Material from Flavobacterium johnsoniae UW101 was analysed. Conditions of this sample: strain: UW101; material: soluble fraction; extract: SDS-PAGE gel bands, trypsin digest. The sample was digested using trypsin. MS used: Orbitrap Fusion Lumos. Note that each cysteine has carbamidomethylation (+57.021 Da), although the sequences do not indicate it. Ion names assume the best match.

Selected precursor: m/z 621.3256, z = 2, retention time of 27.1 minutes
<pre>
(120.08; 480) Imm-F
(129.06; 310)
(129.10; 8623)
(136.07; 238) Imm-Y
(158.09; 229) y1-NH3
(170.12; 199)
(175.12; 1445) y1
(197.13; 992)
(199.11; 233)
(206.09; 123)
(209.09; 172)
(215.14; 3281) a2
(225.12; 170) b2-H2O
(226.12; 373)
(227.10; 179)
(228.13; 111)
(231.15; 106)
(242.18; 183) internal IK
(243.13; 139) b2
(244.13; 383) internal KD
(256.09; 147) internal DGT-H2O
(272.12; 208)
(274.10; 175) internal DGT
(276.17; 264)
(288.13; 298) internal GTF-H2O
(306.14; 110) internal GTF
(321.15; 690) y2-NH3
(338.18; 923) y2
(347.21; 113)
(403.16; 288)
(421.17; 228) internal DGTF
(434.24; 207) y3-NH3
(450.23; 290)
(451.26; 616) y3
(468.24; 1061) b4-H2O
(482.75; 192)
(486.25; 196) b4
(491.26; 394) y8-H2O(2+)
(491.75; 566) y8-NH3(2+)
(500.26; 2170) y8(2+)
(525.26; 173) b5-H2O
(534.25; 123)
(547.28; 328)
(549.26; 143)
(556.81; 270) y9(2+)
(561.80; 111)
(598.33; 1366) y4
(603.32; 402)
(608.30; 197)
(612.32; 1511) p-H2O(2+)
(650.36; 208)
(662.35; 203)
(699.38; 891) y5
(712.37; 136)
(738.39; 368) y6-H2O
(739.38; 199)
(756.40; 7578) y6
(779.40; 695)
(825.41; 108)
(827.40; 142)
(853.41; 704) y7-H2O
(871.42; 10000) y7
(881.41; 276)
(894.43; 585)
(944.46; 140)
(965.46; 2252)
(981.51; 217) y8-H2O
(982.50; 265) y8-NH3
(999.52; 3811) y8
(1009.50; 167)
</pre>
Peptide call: EIKDGTFIYR (99%)
Molecular formula: C57H88N14O17; Intensity explained: 68%; Protein: Peptidase family U32 (Fjoh_1744, A5FJ37); Residues the ladder does not order: none
Likely also present: FKADENTIFR (2+, m/z 620.82): b2 276.17, b3 347.21, y5 650.36, y6 779.40, y7 894.43, y8 965.46